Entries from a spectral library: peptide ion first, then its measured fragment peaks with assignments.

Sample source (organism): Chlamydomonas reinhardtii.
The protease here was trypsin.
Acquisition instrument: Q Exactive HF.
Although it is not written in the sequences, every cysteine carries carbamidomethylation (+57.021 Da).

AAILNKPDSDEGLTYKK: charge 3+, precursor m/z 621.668
* 129.102|48 (y1-H2O)
* 199.180|19
* 226.119|26
* 243.145|15 (internal NK)
* 256.165|18 (b3)
* 275.208|11 (y2)
* 438.270|16 (y3)
* 539.319|39 (y4)
* 617.360|12
* 682.349|14 (y12-NH3++)
* 688.402|28
* 709.423|59 (y6)
* 718.357|13
* 720.369|27
* 729.352|13
* 759.436|49
* 770.361|14
* 789.353|26
* 796.393|31
* 815.353|25
* 820.451|10 (y7-H2O)
* 828.393|29
* 830.476|47
* 838.471|59 (y7)
* 846.362|60
* 866.521|47
* 917.397|29
* 930.504|70
* 945.494|42
* 953.489|24 (y8)
* 956.469|34
* 1018.443|55
* 1040.517|104 (y9)
* 1042.554|20
* 1058.605|11
* 1106.496|48
* 1155.546|59 (y10)
* 1227.611|17
* 1234.590|89 (y11-H2O)
* 1241.643|56
* 1252.606|1000 (y11)
* 1380.698|88 (y12)
* 1494.733|63 (y13)
* 1607.828|121 (y14)
Conf.: 99%